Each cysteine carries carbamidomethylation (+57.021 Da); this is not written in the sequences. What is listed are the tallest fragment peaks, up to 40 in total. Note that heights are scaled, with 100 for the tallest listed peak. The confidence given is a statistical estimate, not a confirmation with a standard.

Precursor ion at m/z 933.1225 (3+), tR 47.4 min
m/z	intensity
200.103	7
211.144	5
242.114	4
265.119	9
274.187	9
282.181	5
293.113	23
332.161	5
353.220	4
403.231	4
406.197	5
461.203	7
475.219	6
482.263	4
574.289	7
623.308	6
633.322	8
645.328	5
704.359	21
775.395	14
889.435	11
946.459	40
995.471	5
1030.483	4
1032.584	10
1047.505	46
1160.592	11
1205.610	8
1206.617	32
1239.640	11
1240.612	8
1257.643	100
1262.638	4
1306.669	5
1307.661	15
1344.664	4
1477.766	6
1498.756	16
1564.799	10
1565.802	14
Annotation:
| m/z | ion |
|---|---|
| 211.14 | int PL |
| 242.11 | int SGP |
| 265.12 | a2 |
| 274.19 | y2 |
| 293.11 | b2 |
| 403.23 | y3 |
| 406.20 | b3 |
| 475.22 | b4-H2O |
| 574.29 | b5-H2O |
| 633.32 | y5 |
| 704.36 | y6 |
| 775.40 | y7 |
| 889.44 | y8 |
| 946.46 | y9 |
| 1030.48 | y10-NH3 |
| 1047.51 | y10 |
| 1160.59 | y11 |
| 1239.64 | y12-H2O |
| 1240.61 | y12-NH3 |
| 1257.64 | y12 |
| 1344.66 | y13 |
| 1498.76 | y15 |
Suggested sequence: YEISVIAEYSSGPGSPLTGNAATEEVR
How sure: 0.99
Mods: none
Theoretical neutral mass: 2796.3454 Da
Mass error: +0.1 ppm
Explained intensity: 71%
Backbone bonds with an ion: 14 of 26
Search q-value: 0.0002
Source protein: Collagen alpha-1(XII) chain (Col12a1, Q60847)

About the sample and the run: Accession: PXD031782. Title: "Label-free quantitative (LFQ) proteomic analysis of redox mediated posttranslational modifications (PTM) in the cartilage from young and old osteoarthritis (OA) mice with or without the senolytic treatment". The sample was prepared from Mus musculus. The study asks whether intra-articular senolytic treatment (UBX0101, a p53/MDM2 interaction inhibitor) changes oxidative post-translational modifications (advanced glycation and lipoxidation end products) and protein abundance in knee joint cartilage of young and aged mice with surgically induced osteoarthritis. Young (10 week) and aged (19 month) male mice received anterior cruciate ligament transection and then vehicle or UBX0101 injections, and cartilage proteins were analysed by label-free proteomics. The peptides come from proteins digested with trypsin. Recorded on Q Exactive HF.